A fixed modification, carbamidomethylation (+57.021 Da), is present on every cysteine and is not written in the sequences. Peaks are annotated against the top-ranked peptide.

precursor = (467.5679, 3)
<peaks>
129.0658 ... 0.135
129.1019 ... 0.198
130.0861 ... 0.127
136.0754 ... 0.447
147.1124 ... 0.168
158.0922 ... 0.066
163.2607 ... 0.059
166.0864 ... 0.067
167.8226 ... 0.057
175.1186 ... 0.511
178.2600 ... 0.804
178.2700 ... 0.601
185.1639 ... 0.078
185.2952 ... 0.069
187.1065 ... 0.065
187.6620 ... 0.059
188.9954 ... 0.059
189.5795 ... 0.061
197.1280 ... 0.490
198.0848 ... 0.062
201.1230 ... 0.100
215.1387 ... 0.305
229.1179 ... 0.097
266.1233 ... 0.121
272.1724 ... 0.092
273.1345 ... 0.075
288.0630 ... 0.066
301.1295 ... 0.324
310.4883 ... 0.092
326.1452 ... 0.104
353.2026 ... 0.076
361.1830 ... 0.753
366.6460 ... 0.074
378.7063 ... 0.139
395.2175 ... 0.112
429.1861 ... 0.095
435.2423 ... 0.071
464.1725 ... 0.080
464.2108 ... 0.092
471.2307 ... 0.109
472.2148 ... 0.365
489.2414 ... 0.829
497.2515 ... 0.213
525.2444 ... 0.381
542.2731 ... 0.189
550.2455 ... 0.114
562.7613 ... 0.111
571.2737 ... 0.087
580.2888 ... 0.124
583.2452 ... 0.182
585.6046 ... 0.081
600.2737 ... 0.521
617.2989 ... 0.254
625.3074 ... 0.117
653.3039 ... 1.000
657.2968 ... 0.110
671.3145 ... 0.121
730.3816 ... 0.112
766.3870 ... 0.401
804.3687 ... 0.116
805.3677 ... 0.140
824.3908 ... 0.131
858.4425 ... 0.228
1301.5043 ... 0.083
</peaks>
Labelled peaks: 136.08 Y immonium; 158.09 y_1-NH3; 175.12 y_1; 215.14 a_2; 266.12 HQ internal; 273.13 YH-CO internal; 301.13 YH internal; 361.18 y_3; 429.19 YHQ internal; 471.23 y_4-H2O; 472.21 y_4-NH3; 489.24 y_4; 525.24 b_4-H2O; 542.27 LYHQ internal; 571.27 y_9-NH3^2+; 600.27 y_5-NH3; 617.30 y_5; 653.30 b_5-H2O; 671.31 b_5; 730.38 y_6; 766.39 b_6-H2O; 858.44 y_7
Candidate: ELYHQLQQGER
Confidence: very high, 99%
Molecular formula: C60H93N19O20 | Precursor error: -1.8 ppm | Share of listed intensity explained: 55% | Bonds covered: 6 of 10 | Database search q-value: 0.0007

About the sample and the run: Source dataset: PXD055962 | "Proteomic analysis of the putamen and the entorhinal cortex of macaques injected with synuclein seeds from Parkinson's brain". Conditions of this sample: organism: Papio (baboon). Protein digestion was performed with trypsin. These are HCD spectra acquired on Orbitrap Fusion Lumos.